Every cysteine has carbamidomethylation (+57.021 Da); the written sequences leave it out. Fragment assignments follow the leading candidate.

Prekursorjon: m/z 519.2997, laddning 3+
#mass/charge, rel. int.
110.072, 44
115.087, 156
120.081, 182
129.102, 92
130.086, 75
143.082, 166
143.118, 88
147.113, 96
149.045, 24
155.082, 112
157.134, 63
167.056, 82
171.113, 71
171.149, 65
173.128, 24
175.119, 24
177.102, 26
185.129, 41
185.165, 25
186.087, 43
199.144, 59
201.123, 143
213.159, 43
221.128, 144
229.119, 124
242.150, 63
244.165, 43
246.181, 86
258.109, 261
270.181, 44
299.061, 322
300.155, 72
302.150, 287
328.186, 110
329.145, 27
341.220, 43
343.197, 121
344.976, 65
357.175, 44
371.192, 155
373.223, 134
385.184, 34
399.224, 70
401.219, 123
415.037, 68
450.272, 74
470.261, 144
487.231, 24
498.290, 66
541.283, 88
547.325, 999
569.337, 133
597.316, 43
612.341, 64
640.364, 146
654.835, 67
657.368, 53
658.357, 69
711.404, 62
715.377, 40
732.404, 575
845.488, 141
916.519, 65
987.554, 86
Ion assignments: y_1 147.113, y_2 246.181, y_4 450.272, y_5 547.325, y_7 732.404, y_8 845.488, y_9 916.519, y_10 987.554, b_2 143.082, b_3 258.109, b_4 371.192, b_5 470.261, b_7 640.364, b_8 711.404, y_1-H2O 129.102, y_1-NH3 130.086, y_6-NH3 658.357, y_7-NH3 715.377, a_2 115.087, a_4 343.197, int. VA-CO 143.118, int. PG 155.082, int. AI-CO 157.134, int. VA 171.113, int. VV-CO 171.149, int. AI 185.129, int. IV-CO 185.165, int. GQ 186.087, int. VV 199.144, int. DI-CO 201.123, int. IV 213.159, int. DI 229.119, int. VAA 242.150, int. VVA 270.181, int. ADI 300.155, int. PGF 302.150, int. DIV 328.186, int. VVAA 341.220, int. ADIV 399.224, int. PGFV 401.219, imm(F) 120.081
Best hit: AADIVVAAIGQPGFVK
Probability: 0.99
Formula: C72H118N18O20 | Matched intensity: 77% | Measured neutral mass: 1554.877 Da | Stretches of unproven order: G10-Q11, G13-F14

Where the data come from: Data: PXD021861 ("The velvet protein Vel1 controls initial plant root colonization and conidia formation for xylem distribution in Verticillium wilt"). The biological source of the sample is Verticillium dahliae JR2. Conditions of this sample: strain: JR2; material: mycelium; medium: potato dextrose medium; time: 72 h growth; extract: GFP-Trap affinity pull-down. The sample was digested using trypsin. Measurements were performed with Q Exactive HF as the instrument. Peaks come from MaxQuant's processed lists, in which most multiply charged fragments are given as 1+.